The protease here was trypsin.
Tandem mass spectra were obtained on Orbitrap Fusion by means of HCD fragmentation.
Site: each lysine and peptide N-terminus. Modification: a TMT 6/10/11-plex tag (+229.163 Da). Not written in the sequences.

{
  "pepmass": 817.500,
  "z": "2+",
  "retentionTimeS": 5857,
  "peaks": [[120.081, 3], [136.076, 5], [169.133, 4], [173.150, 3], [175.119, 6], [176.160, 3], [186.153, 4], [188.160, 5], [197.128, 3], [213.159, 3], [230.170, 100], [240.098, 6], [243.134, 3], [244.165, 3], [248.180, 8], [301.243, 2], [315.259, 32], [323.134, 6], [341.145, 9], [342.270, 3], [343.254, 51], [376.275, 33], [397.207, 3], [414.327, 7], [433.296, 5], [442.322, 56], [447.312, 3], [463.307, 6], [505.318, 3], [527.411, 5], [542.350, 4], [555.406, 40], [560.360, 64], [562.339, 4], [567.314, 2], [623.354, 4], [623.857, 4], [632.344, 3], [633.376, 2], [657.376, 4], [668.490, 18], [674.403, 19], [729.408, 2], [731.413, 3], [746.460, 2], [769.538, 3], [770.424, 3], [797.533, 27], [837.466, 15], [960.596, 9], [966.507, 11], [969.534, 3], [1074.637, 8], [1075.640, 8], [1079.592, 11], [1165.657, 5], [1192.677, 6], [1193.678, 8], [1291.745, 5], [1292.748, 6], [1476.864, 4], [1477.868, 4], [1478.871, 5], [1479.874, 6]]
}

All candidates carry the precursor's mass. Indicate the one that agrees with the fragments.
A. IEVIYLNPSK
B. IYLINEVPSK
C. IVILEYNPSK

C
Matched b and y ions by option: 8 for A, 6 for B and 16 for C.

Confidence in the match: 99%
Marked peaks:
376.275	y_1
463.307	y_2
560.360	y_3
674.403	y_4
837.466	y_5
966.507	y_6
1079.592	y_7
1192.677	y_8
1291.745	y_9
343.254	b_1
442.322	b_2
555.406	b_3
668.490	b_4
797.533	b_5
960.596	b_6
1074.637	b_7
542.350	y_3-H2O
657.376	y_4-NH3
315.259	a_1
414.327	a_2
527.411	a_3
769.538	a_5
213.159	int VI
243.134	int LE
136.076	Imm-Y
230.170	whole tag
1075.640	b_7 isotope
1193.678	y_8 isotope
1292.748	y_9 isotope